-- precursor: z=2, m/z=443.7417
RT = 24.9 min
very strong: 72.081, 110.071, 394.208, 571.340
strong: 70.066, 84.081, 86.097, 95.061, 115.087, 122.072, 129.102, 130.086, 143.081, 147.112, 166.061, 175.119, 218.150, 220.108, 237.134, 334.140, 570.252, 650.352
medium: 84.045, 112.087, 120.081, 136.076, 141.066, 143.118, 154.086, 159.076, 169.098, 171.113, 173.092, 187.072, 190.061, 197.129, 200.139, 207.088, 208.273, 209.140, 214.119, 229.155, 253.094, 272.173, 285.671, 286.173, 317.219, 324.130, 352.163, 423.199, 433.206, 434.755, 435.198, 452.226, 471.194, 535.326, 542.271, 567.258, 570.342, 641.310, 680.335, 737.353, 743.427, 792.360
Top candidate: VHDAFVAK
Match confidence: near certain, 99%
Modifications: none | Chemical formula: C41H63N11O11 | Error: -2.3 ppm | Bond coverage: 7 of 7 | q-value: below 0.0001 | Observed mass: 885.469 Da
Interpreted peaks: 394.208 (y7++); 72.081 (V immonium); 110.071 (H immonium); 237.134 (b2); 147.112 (y1); 129.102 (y1-H2O); 650.352 (y6); 218.150 (y2); 84.081 (K-NH3 immonium); 130.086 (y1-NH3); 334.140 (internal-DAF); 209.140 (a2); 433.206 (internal-DAFV); 120.081 (F immonium); 535.326 (y5); 423.199 (b4); 200.139 (y2-H2O); 317.219 (y3); 352.163 (b3); 324.130 (internal-HDA)

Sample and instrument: Derived from Amycolatopsis mediterranei S699. Recorded for this sample: material: cells. Protein cleavage by trypsin. Spectra from Q Exactive.